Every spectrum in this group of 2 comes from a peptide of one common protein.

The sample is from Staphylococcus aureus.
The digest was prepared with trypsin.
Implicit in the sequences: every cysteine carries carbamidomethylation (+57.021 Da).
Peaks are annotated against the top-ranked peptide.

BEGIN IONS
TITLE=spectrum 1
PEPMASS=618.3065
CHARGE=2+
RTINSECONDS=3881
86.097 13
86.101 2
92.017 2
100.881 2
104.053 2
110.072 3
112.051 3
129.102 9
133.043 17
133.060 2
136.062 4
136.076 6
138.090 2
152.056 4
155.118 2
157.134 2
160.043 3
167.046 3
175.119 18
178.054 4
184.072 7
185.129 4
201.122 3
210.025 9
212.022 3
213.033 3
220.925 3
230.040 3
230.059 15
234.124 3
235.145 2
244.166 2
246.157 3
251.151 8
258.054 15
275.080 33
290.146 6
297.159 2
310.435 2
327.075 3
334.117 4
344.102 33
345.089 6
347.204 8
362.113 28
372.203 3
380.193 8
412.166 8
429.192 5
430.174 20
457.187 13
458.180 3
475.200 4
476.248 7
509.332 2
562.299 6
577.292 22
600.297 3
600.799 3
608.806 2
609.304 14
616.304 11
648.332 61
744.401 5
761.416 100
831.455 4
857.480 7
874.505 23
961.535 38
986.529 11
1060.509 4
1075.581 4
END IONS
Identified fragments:
y_1 175.119
y_2 246.157
y_3 347.204
y_4 476.248
y_5 577.292
y_6 648.332
y_7 761.416
y_8 874.505
y_9 961.535
y_10 1075.581
b_2 275.080
b_3 362.113
b_4 475.200
y_7-NH3 744.401
y_7-H2O++ 372.203
y_8-NH3 857.480
b_2-NH3 258.054
b_3-H2O 344.102
b_3-NH3 345.089
b_4-H2O 457.187
a_1 133.043
a_3 334.117
precursor-H2O++ 609.304
int LA-CO 157.134
int LA 185.129
int SI 201.122
immonium L/I 86.097
Possible identities:
* CNSILATETAR: 0.99

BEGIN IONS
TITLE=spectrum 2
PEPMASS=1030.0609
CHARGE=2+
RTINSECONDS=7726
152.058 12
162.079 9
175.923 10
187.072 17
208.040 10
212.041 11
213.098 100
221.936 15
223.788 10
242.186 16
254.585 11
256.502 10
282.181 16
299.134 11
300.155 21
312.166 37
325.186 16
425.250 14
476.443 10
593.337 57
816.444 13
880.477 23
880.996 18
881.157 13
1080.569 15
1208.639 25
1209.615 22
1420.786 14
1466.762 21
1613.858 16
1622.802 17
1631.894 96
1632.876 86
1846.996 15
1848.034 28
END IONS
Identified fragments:
y_2 213.098
y_3 312.166
y_4 425.250
y_6 593.337
y_11 1080.569
y_12 1208.639
y_14 1420.786
y_16 1631.894
y_16++ 816.444
y_17++ 880.477
b_2 187.072
b_3 300.155
b_14 1466.762
b_18 1846.996
y_16-H2O 1613.858
int IK 242.186
int PAL 282.181
int PNL 325.186
Possible identities:
* DAIKPNLVQSIEGTPALVHG: 0.99

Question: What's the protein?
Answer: Formate--tetrahydrofolate ligase (fhs, Q99TD2).

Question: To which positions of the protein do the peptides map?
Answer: DAIKPNLVQSIEGTPALVHG (250-269), CNSILATETAR (279-289).

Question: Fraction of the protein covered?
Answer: Covered residues: 31/555 (6%).